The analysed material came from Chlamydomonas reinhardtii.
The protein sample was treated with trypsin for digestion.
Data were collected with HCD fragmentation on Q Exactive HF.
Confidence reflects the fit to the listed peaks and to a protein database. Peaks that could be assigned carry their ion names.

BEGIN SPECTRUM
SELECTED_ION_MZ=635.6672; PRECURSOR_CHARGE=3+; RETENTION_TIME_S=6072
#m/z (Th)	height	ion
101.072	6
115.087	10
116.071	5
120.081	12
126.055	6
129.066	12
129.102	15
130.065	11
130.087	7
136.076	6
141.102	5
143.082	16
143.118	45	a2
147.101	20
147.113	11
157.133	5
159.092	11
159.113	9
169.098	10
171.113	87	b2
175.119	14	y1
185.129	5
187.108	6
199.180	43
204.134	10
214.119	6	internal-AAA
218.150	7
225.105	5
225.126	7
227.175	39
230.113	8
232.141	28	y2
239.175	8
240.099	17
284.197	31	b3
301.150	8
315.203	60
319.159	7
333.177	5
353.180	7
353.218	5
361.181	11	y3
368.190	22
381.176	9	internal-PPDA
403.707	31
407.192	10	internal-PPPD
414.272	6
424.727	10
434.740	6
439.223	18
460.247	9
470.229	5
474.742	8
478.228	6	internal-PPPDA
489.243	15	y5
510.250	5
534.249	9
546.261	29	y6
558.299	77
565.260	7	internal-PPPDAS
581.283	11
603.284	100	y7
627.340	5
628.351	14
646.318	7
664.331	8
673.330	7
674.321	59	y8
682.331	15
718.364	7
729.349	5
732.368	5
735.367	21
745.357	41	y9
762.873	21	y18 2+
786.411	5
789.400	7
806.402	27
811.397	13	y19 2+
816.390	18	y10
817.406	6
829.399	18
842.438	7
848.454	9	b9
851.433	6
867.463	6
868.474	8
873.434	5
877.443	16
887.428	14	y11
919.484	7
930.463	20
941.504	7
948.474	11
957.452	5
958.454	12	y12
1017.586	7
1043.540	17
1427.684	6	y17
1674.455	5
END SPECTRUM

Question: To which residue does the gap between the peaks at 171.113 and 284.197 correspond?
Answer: A gap of 113.084 fits leucine or isoleucine (L/I), residue mass 113.084.

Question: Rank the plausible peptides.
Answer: AVLPPPDASVAAAAAGGGAEGR
How sure: firm

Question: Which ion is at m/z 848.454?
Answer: Assignment for m/z 848.454: b9, i.e. the first 9 residues (AVLPPPDAS), charge 1+.

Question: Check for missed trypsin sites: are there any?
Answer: Count: 0.

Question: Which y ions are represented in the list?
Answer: y1, y2, y3, y5, y6, y7, y8, y9, y10, y11, y12, y17, y18 and y19.

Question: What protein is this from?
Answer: Cilia- and flagella-associated protein 70 (CFAP70, A8ITV9), residues 441 to 462 (other genes whose proteins hold it: 1).